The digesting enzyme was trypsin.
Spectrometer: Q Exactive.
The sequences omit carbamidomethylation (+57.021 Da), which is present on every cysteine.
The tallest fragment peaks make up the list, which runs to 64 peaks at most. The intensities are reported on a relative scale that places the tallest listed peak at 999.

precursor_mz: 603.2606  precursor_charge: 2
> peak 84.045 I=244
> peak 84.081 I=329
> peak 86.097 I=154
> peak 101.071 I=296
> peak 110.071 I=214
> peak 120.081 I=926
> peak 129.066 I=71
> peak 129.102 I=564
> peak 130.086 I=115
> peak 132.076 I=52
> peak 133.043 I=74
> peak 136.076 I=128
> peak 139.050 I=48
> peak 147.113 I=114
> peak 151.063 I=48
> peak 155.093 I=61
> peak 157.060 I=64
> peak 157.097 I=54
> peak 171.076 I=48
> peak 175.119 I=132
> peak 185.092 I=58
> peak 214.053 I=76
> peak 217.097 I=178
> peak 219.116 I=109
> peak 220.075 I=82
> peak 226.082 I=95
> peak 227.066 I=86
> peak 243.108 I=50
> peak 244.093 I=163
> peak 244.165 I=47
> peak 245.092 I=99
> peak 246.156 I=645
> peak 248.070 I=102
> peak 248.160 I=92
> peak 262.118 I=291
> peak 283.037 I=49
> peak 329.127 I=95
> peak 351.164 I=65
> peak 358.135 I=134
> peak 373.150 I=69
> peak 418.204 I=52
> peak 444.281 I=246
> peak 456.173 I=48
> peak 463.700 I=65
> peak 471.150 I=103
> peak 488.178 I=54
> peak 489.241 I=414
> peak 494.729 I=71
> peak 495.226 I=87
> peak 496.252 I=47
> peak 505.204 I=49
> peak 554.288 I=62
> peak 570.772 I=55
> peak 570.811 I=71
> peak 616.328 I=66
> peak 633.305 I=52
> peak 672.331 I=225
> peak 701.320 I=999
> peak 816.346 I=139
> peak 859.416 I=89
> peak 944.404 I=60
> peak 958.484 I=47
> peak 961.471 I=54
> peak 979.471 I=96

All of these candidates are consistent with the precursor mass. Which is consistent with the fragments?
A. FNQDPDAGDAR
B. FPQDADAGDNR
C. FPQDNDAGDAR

A
Matches among the b and y ions: 10 for A, 1 for B and 4 for C.

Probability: 99%
Peak labels: 701.320 y(7); 120.081 imm(F); 246.156 y(2); 489.241 y(5); 101.071 imm(Q); 262.118 b(2); 84.045 imm(Q-NH3); 244.093 int. QD; 816.346 y(8); 358.135 int. NQD; 175.119 y(1); 245.092 b(2)-NH3; 129.066 int. AG; 373.150 b(3)-NH3; 463.700 y(9)-H2O^2; 351.164 y(7)^2; 944.404 y(9); 488.178 b(4)-NH3; 418.204 y(4); 243.108 int. NQ; 505.204 b(4); 456.173 int. QDPD